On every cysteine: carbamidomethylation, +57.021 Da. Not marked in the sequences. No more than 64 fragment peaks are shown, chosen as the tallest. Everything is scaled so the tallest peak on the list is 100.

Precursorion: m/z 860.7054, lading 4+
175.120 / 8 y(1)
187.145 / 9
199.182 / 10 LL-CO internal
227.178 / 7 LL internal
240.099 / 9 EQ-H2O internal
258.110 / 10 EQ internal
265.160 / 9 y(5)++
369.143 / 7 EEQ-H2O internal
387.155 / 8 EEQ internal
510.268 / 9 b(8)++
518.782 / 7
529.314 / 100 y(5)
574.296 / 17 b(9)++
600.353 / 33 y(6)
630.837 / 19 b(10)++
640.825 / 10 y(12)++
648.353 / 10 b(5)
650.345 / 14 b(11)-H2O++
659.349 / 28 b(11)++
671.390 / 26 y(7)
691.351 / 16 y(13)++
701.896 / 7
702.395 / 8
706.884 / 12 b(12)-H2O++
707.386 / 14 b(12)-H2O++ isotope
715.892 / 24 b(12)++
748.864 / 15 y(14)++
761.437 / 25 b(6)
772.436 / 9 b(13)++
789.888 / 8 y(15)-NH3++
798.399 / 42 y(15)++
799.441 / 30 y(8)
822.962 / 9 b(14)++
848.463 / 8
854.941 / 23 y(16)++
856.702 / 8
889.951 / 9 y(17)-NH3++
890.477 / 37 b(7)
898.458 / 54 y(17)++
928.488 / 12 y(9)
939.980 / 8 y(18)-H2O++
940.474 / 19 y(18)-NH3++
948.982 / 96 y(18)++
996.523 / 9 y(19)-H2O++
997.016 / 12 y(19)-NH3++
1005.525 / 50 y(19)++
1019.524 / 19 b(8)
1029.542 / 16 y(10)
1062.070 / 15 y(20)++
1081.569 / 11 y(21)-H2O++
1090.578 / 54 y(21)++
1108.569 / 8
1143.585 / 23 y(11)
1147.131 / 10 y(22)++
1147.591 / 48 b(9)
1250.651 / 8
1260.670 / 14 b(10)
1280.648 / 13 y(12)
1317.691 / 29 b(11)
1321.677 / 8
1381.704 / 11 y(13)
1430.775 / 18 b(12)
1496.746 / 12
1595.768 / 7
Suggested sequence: YRINTLEEQLGLLTSIVDTHNTEQAAPSGLR (prob. 99%)
Mods: none; Molecular formula: C148H243N43O51; Theoretical neutral mass: 3438.7743 Da; Precursor mass error: +5.3 ppm; Intensity explained: 93%; Bonds covered: 23 of 30; Protein match: GRAM domain-containing protein 2B (GRAMD2B, Q96HH9); Position in protein: 366-396; Organism: Homo sapiens; Neutral mass: 3438.792 Da; Order not shown by the fragments: Y1-T5, P27-L30

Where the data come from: The sample was obtained from Homo sapiens. Peptides were produced with trypsin as the protease. Ions fragmented via HCD.